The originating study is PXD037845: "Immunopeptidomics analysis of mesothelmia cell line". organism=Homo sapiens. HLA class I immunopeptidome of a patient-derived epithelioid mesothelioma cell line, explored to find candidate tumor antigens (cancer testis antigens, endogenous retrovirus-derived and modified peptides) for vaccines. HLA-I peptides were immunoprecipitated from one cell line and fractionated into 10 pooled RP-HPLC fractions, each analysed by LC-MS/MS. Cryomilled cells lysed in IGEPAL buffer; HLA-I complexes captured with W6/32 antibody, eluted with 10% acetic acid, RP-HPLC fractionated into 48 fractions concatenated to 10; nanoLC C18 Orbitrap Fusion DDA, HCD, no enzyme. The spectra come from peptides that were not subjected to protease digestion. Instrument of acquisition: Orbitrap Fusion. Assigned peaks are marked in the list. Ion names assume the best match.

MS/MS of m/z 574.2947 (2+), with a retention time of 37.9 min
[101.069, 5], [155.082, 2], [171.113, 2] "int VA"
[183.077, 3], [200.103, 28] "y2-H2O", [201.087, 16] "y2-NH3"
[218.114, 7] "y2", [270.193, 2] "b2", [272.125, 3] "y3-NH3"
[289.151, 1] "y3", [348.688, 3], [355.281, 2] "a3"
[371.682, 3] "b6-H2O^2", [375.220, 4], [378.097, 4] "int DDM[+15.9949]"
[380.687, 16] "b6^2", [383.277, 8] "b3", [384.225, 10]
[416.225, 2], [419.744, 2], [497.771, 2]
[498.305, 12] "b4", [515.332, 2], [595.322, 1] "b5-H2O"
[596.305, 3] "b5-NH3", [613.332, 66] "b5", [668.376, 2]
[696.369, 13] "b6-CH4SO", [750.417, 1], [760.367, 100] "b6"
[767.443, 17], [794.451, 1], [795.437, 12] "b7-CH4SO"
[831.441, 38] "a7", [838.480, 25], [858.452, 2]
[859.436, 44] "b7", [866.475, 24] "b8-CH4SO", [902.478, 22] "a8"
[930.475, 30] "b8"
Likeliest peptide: RLIDDM[+15.9949]VAQA
Probability correct: 99%
Mods: oxidation on M6
Molecular formula: C47H82N14O17S
Explained intensity: 85%
Cleavages seen: 7 of 9
Source protein: Isocitrate dehydrogenase [NADP] cytoplasmic (IDH1, O75874)
Location: 249-258
Organism: Homo sapiens
Measured neutral mass: 1146.575 Da
Stretches of unproven order: R1-L2, Q9-A10